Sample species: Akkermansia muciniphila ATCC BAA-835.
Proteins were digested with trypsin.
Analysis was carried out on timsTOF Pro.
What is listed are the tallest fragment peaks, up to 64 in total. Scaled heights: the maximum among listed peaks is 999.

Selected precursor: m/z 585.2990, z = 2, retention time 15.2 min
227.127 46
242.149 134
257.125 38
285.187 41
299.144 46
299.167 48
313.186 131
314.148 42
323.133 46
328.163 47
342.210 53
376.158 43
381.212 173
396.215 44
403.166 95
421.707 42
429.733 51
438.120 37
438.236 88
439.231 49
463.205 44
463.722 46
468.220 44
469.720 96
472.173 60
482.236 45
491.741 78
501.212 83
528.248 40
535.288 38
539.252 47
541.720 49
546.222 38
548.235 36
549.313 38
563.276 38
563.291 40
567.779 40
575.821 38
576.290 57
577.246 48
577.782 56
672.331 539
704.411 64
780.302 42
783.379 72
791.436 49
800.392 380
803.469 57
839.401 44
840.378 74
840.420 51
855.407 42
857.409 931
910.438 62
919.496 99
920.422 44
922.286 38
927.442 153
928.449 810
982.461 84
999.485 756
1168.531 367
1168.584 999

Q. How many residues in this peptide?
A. A total of 12 residues.

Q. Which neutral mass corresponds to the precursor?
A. 1168.583 Da [(m/z − 1.00728) × 2].

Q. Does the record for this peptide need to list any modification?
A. No, there is none to report.

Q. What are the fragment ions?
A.
ion	m/z
y3 +SFK	381.212
y4 +G	438.236
y6 +SF	672.331
y7 +Q	800.392
y8 +G	857.409
y9 +A	928.449
y10 +A	999.485
b3 +GIA	242.149
b4 +A	313.186
y8-H2O	839.401
y8-NH3	840.378
y9-H2O	910.438
y10-NH3	982.461
precursor-H2O++	576.290
internal AGQ	257.125

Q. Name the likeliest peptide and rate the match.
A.
* GIAAGQSFGSFK (0.99)

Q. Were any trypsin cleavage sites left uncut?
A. No missed sites.

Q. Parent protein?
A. Outer membrane autotransporter barrel domain protein (Amuc_0687, B2UPY9), residues 816 to 827.

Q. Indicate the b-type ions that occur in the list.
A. b3 and b4.